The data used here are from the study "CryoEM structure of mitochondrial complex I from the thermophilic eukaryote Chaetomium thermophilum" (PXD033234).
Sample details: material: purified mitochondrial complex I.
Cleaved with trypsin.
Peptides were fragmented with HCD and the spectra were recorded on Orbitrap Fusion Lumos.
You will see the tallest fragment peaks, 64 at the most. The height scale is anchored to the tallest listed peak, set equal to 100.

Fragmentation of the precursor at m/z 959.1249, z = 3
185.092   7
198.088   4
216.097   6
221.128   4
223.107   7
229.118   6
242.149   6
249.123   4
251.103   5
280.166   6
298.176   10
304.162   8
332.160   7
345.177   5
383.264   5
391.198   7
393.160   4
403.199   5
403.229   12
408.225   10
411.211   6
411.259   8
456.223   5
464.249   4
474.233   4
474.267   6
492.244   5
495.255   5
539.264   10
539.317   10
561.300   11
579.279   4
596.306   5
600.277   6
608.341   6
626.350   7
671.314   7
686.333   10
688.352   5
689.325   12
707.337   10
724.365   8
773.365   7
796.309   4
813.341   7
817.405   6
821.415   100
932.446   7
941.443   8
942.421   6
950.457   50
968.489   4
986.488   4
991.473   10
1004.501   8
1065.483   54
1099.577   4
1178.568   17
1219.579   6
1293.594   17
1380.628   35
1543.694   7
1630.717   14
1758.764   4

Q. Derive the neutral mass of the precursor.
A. Taking the proton mass 1.00728 off the m/z and then multiplying by 3 gives 2874.353 Da.

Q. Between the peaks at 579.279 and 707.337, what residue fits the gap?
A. The residue mass of glutamine (Q) is 128.059, which matches the gap of 128.058.

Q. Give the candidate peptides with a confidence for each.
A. FTTAASQPSLIQSYSDLDEPYSAVER
P(correct): 0.99

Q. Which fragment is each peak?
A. 185.092 int. PS, 198.088 int. SQ-H2O, 216.097 int. SQ, 221.128 a(2)+, 223.107 int. SY-CO, 229.118 int. DL, 242.149 int. IQ, 249.123 b(2)+, 251.103 int. SY, 280.166 int. PSL-H2O, 298.176 int. PSL, 304.162 y(2)+, 332.160 b(3)-H2O+, 345.177 int. TTAA, 403.199 b(4)-H2O+, 403.229 y(3)+, 411.211 y(7)++, 411.259 int. PSLI, 464.249 a(5)+, 474.233 b(5)-H2O+, 474.267 y(4)+, 492.244 b(5)+, 539.317 int. PSLIQ, 561.300 y(5)+, 579.279 b(6)+, 626.350 int. PSLIQS, 689.325 b(7)-H2O+, 707.337 b(7)+, 724.365 y(6)+, 821.415 y(7)+, 932.446 y(8)-H2O+, 950.457 y(8)+, 986.488 b(10)-H2O+, 1004.501 b(10)+, 1065.483 y(9)+, 1099.577 b(11)-H2O+, 1178.568 y(10)+, 1219.579 y(22)-NH3++, 1293.594 y(11)+, 1380.628 y(12)+, 1543.694 y(13)+, 1630.717 y(14)+

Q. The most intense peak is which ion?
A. Identity of m/z 821.415: y(7)+ - the last 7 residues (PYSAVER), charge 1+.

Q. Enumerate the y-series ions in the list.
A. y2, y3, y4, y5, y6, y7, y8, y9, y10, y11, y12, y13 and y14.

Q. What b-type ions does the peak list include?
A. b2, b5, b6, b7 and b10.

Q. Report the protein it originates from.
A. Fatty acid synthase subunit beta (CTHT_0037750, G0S867, Chaetomium thermophilum), residues 971 to 996.